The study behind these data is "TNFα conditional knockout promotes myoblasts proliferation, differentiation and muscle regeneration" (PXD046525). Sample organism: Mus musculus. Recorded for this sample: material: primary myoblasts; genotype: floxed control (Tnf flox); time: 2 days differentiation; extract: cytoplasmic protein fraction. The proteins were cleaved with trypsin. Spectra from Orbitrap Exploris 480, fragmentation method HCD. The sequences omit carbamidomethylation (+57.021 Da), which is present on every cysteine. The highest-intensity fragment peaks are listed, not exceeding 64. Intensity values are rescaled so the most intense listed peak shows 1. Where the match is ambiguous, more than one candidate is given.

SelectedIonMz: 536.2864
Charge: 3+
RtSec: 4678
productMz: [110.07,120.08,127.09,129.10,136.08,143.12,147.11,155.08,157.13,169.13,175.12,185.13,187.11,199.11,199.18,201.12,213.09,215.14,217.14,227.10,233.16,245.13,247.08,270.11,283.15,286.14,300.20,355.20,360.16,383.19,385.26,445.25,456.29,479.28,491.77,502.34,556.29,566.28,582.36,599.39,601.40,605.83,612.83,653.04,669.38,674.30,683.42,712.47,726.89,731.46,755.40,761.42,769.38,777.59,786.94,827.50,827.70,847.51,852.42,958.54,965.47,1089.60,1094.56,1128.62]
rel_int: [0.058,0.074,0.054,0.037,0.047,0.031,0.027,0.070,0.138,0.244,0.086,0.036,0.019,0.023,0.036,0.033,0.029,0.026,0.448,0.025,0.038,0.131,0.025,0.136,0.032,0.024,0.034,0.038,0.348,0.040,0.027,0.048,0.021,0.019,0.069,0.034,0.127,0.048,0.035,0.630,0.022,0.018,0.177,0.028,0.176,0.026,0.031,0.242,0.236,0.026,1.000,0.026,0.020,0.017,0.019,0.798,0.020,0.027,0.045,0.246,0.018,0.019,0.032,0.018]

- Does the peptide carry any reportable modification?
  No, nothing to report.

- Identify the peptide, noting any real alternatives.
  PGDLIEIFRPMYR (99%)

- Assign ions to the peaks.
  - imm. F, 120.08
- a2, 127.09
- imm. Y, 136.08
- b2, 155.08
- y1, 175.12
- b3, 270.11
- internal GDL, 286.14
- a4, 355.20
- b4, 383.19
- y7^2, 491.77
- y8^2, 556.29
- y4, 566.28
- y9^2, 612.83
- y10^2, 669.38
- y11^2, 726.89
- y12^2, 755.40
- y6-NH3, 852.42
- y8-NH3, 1094.56

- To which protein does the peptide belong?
  Phospholipase A and acyltransferase 3 (Plaat3, Q8R3U1), residues 10 to 22.

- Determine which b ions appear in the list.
  b2, b3 and b4.